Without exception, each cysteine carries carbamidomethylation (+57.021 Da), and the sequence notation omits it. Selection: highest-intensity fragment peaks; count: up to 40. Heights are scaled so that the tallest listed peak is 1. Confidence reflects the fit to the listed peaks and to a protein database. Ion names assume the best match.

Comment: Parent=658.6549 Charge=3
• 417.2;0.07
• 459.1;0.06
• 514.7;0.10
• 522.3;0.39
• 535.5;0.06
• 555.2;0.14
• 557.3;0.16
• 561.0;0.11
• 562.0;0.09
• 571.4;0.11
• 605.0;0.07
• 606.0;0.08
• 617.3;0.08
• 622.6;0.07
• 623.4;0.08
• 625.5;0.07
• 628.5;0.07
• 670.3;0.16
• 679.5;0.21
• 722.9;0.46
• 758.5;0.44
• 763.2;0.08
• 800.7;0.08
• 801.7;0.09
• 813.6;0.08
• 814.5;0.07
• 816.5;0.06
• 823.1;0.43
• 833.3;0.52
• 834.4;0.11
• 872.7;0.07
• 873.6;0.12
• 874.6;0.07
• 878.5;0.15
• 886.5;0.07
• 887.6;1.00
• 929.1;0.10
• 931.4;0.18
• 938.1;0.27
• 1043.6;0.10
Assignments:
y4	555.2
y5	670.3
y6	833.3
y6²⁺	417.2
y8	1043.6
y8²⁺	522.3
y11²⁺	679.5
y12²⁺	722.9
y13²⁺	758.5
y14²⁺	823.1
y15²⁺	887.6
y16²⁺	938.1
b4	459.1
b6	617.3
b9	931.4
b10²⁺	514.7
b11²⁺	571.4
y15-H2O²⁺	878.5
y16-H2O²⁺	929.1
y6 isotope	834.4
Candidate: VTEEASGKEPIYDFFNK
Certainty: very high
Modifications: none
Formula: C90H132N20O30
Calculated mass: 1972.9418 Da
Precursor error: +0.5 ppm
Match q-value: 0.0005
Stretches of unproven order: G7-E9, F14-K17

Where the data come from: Sample details: organism: Mus musculus gut microbiota; material: stool; treatment: 15N-labelled diet; mixture: labelled sample plus unlabelled day 0 reference. The proteins had been digested by trypsin. Fragment spectra were generated by CID and measured on LTQ Orbitrap Elite. Expect fragment mass errors of up to 0.5 m/z.